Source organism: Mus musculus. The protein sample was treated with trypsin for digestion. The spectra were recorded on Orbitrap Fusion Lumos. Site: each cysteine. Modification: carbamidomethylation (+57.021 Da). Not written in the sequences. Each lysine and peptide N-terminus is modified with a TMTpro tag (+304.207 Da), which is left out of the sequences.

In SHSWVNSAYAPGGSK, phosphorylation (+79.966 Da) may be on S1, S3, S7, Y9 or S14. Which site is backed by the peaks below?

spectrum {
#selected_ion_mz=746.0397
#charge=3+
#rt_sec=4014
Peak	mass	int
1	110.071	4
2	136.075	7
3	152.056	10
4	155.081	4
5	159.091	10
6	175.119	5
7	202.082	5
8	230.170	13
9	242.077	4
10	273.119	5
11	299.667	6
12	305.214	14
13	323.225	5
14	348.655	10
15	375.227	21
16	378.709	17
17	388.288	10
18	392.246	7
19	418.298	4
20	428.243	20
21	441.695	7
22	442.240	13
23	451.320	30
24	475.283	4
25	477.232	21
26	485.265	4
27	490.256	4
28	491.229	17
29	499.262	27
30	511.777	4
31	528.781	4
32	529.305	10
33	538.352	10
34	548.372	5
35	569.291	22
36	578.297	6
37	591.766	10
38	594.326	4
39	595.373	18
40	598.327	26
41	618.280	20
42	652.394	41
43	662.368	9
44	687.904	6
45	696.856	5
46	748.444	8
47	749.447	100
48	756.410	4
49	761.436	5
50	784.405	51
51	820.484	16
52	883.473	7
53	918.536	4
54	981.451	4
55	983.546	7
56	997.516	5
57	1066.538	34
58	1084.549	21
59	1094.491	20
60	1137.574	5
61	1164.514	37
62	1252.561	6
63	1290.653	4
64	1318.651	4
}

Agreement with b1 at 392.246 and b2 at 529.305 is found for S3 but not for S1. Fits S3, not S7: b3++ at 348.655, b4++ at 441.695 and b5++ at 491.229. Agreement with b3++ at 348.655, b5++ at 491.229 and b7++ at 591.766 is found for S3 but not for Y9. So it is S3: SHS(+79.97)WVNSAYAPGGSK.

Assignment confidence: confident
Ions assigned: 110.071 Imm-H; 136.075 Imm-Y; 155.081 internal PG; 159.091 Imm-W; 202.082 internal NS; 273.119 internal NSA; 299.667 b3-H3PO4++; 305.214 whole tag; 348.655 b3++; 375.227 y5++; 392.246 b1; 441.695 b4++; 442.240 b5-H3PO4++; 451.320 y1; 491.229 b5++; 499.262 b6-H3PO4++; 529.305 b2; 538.352 y2; 578.297 b8-H3PO4++; 591.766 b7++; 595.373 y3; 598.327 b3-H3PO4; 618.280 b8-H2O++; 652.394 y4; 749.447 y5; 784.405 b4-H3PO4; 820.484 y6; 883.473 b5-H3PO4; 981.451 b5; 983.546 y7; 997.516 b6-H3PO4; 1084.549 b7-H3PO4; 1164.514 b7-H2O; 1318.651 b9-H3PO4